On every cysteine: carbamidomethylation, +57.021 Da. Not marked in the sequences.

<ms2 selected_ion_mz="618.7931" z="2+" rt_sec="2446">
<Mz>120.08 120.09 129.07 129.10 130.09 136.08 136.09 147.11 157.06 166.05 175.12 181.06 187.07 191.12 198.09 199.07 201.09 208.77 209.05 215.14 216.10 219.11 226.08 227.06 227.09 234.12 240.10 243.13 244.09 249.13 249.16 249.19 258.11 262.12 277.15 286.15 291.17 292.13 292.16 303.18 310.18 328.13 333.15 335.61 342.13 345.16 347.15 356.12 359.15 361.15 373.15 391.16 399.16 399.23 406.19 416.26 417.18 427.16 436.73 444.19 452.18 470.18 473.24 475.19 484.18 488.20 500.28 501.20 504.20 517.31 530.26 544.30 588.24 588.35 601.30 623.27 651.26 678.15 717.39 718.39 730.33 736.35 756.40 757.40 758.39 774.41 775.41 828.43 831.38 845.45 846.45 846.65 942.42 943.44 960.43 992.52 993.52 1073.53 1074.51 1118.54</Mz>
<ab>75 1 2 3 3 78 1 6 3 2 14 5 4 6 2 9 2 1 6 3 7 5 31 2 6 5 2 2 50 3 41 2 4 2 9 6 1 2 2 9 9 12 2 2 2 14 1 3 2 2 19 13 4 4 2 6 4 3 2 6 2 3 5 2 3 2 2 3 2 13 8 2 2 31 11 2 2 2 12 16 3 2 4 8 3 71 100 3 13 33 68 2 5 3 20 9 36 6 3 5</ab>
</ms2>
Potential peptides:
- YLETEAGYYK (confidence 99%)
Mods: none; Mass error: +0.5 ppm; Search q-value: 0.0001; Protein: von Willebrand factor (VWF, P04275); Protein's organism: Homo sapiens; Observed mass: 1235.572 Da; Cleavage: one end was not made by the enzyme
Identified fragments: immonium Y 136.08 | a2+ 249.16 | y8+ 960.43 | y7+ 831.38 | y5+ 601.30 | b2+ 277.15 | y2+ 310.18 | y4+ 530.26 | y9+ 1073.53 | y1+ 147.11 | y8-H2O+ 942.42 | y3+ 473.24 | int EAG 258.11 | y6+ 730.33 | y1-H2O+ 129.10 | y1-NH3+ 130.09 | y2-H2O+ 292.16 | int TEAG 359.15 | b3+ 406.19 | int AGY 292.13

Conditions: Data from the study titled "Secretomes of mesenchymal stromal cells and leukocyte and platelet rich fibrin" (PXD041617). Taxonomy: Homo sapiens. Sample conditions: material: L-PRF conditioned medium; extract: conditioned medium, 3 kDa ultrafiltration. Protease for the digest: trypsin. The peptide ions were fragmented by HCD; the mass spectrometer was LTQ Orbitrap Elite.